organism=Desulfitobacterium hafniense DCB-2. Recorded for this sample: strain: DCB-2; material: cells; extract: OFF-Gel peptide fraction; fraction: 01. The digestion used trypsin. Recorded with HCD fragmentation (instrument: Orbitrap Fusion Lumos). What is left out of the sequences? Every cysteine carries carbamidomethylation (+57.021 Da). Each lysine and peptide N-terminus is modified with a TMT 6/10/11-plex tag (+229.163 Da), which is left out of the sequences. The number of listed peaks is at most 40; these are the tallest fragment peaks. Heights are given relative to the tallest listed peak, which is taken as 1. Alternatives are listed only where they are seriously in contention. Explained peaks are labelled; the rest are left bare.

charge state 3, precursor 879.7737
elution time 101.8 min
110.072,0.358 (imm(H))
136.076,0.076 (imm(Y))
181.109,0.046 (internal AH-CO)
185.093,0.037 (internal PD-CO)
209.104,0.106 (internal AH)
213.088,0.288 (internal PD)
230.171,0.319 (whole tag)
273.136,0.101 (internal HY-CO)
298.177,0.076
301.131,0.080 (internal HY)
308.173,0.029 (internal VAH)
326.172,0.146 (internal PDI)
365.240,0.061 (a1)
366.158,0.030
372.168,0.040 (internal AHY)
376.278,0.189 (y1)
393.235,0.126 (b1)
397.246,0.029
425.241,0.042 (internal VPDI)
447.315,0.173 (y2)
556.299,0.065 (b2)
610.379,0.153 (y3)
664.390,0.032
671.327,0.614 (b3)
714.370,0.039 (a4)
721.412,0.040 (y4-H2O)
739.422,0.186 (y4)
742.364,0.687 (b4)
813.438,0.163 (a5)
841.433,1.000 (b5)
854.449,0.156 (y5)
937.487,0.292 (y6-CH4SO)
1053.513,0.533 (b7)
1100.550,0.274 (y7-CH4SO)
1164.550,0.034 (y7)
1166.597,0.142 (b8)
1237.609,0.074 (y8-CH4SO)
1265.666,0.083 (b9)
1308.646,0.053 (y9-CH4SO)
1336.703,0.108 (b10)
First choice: YYDAVPDIVAHYM(+15.99)DEYAK
Chance of being right: 0.99
Modifications: oxidation on M13; Molecular formula: C116[13C]8H179N23[15N]2O36S; Calculated mass: 2636.2874 Da; Bond coverage: 15 of 17; Source protein: Pyruvate:ferredoxin oxidoreductase (Dhaf_0054, B8FY18); Protein positions: 234-251; Species: Desulfitobacterium hafniense; Measured neutral mass: 2636.299 Da; Order not shown by the fragments: P6-D7, Y12-M13